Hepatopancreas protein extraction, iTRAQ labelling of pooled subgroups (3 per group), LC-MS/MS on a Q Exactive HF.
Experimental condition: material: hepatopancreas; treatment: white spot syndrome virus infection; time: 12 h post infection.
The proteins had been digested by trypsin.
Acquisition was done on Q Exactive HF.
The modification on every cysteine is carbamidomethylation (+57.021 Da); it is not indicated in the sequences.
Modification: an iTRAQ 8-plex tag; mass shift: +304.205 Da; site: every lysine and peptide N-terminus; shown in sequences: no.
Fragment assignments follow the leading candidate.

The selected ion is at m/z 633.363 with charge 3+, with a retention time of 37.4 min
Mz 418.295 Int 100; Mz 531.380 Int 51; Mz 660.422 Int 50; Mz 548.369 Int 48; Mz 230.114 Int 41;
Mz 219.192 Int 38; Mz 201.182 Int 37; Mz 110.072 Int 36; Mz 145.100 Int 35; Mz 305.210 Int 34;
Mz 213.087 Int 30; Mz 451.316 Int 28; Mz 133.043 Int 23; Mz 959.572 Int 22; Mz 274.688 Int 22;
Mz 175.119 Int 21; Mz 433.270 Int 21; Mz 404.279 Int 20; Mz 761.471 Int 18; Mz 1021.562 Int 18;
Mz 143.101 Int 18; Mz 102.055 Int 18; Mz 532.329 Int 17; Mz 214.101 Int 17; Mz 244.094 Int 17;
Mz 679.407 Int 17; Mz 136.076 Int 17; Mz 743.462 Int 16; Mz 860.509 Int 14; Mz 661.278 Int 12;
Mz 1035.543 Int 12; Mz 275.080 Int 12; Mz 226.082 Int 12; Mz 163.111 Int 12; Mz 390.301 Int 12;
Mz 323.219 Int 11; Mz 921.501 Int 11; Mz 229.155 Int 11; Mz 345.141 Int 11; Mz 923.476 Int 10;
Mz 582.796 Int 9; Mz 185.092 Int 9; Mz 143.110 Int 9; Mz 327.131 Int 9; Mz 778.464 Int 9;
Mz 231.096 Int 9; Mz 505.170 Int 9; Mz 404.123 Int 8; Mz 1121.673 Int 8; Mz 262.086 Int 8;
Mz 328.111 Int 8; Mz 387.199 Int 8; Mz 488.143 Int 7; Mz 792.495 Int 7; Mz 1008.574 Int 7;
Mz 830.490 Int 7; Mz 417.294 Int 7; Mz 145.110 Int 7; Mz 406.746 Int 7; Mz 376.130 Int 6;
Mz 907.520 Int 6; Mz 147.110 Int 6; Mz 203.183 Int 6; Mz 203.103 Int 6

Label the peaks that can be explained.
- y1, 451.316
- y2, 548.369
- y2++, 274.688
- y4, 778.464
- b1, 433.270
- b3, 679.407
- b4, 792.495
- b5, 907.520
- b7, 1021.562
- y5-NH3, 860.509
- E immonium, 102.055
- intact tag, 305.210

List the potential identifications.
QVFIDGGVTEPK
Confidence: firm